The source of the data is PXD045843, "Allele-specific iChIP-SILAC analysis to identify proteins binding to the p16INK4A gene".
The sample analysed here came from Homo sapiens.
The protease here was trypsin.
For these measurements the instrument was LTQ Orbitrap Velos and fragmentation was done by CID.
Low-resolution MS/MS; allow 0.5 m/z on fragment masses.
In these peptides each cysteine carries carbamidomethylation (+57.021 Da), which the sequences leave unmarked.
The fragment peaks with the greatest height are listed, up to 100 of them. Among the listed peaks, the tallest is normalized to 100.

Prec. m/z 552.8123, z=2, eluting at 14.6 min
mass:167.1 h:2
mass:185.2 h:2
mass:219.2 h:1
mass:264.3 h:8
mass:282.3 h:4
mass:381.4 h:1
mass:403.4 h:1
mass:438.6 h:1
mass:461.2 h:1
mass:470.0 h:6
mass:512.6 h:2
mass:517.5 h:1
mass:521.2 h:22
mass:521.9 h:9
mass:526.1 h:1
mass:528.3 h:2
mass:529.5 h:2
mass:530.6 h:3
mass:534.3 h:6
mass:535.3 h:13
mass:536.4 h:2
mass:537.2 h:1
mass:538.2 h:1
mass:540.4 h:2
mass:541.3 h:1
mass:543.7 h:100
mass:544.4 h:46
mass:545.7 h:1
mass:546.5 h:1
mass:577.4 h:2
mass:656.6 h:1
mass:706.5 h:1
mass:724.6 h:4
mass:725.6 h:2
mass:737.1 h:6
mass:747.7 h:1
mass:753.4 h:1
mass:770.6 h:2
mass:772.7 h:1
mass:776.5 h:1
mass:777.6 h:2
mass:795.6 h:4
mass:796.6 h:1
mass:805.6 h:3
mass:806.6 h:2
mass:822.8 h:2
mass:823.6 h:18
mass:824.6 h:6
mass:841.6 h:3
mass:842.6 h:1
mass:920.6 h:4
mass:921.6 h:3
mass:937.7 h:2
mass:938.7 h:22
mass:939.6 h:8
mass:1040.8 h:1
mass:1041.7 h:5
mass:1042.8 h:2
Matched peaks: 185.2 -> y1+ | 282.3 -> y2+ | 381.4 -> y3+ | 770.6 -> y6+ | 841.6 -> y7+ | 938.7 -> y8+ | 470.0 -> y8++ | 264.3 -> b2+ | 577.4 -> b5+ | 724.6 -> b6+ | 823.6 -> b7+ | 920.6 -> b8+ | 167.1 -> y1-H2O+ | 805.6 -> b7-H2O+ | 795.6 -> a7+ | 543.7 -> p-H2O++ | 725.6 -> b6+ isotope | 842.6 -> y7+ isotope | 939.6 -> y8+ isotope
Peptide matches:
#1 R[+10.0083]PANQFVPR[+10.0083]	99%
Theoretical neutral mass: 1103.6103 Da; Bonds covered: 7 of 8; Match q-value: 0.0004; Species: Homo sapiens; Observed mass: 1103.610 Da; Order not fixed by the main ion series: N4-Q5